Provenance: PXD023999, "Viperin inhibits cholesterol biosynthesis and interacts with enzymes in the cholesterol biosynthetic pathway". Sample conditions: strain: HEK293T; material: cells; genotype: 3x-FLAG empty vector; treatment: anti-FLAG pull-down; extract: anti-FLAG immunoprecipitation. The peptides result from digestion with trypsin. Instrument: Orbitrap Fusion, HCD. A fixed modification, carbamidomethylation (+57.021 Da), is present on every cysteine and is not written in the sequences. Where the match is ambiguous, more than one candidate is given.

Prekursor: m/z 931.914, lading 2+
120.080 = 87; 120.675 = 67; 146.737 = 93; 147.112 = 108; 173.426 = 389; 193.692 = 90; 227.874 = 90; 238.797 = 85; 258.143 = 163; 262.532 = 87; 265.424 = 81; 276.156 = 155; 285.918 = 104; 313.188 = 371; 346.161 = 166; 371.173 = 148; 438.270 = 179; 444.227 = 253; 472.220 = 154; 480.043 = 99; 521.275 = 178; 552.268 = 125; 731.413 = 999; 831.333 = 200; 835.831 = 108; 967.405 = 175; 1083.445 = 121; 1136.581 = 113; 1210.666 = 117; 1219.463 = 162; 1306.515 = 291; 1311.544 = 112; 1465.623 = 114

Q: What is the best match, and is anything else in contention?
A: LAQMISDHNDADFEEK 99%

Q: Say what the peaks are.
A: 313.188: b3 | 1306.515: y11 | 444.227: b4 | 831.333: y14-NH3++ | 967.405: y8 | 258.143: y2-H2O | 1219.463: y10 | 276.156: y2 | 552.268: y4 | 1311.544: b12 | 147.112: y1 | 120.080: imm. F